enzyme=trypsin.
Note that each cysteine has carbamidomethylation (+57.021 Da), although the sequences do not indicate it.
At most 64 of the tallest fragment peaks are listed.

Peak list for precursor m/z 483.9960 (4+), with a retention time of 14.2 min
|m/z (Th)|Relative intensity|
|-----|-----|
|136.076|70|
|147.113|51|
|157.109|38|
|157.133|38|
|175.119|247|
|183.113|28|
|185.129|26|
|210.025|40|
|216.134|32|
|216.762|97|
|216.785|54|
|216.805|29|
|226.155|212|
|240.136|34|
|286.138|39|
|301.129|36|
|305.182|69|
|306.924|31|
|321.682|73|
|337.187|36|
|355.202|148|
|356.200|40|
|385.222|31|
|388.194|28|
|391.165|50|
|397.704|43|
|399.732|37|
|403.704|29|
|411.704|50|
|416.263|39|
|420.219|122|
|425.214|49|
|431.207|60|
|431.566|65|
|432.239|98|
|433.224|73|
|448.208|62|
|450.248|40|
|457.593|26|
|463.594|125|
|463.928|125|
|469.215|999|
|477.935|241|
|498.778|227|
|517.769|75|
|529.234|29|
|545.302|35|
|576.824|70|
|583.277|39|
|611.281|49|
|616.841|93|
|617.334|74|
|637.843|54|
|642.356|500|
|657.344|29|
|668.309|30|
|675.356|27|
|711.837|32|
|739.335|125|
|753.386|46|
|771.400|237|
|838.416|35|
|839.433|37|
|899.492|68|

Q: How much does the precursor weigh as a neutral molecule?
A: 1931.955 Da; that is (m/z − 1.00728) times 4.

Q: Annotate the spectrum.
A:
469.215,b(8)++
642.356,y(5)
175.119,y(1)
771.400,y(6)
498.778,y(8)++
226.155,int(PK)
321.682,y(5)++
899.492,y(7)
431.207,b(11)+++
411.704,b(7)++
753.386,y(6)-H2O
450.248,y(7)++
416.263,y(3)
157.109,b(2)++
545.302,y(4)
668.309,b(6)-NH3
388.194,b(10)+++

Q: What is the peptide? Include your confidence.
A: RRGEEGHDPKEPEQLR
Confidence: 0.99

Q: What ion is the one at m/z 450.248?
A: What appears at m/z 450.248 is y(7)++, namely the last 7 residues (KEPEQLR), charge 2+.

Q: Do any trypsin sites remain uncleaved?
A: 3 altogether: after R1, R2 and K10.

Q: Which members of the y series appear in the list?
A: y1, y3, y4, y5, y6, y7 and y8.

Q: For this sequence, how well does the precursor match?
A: Calculated m/z 483.9963 implies an error of -0.7 ppm.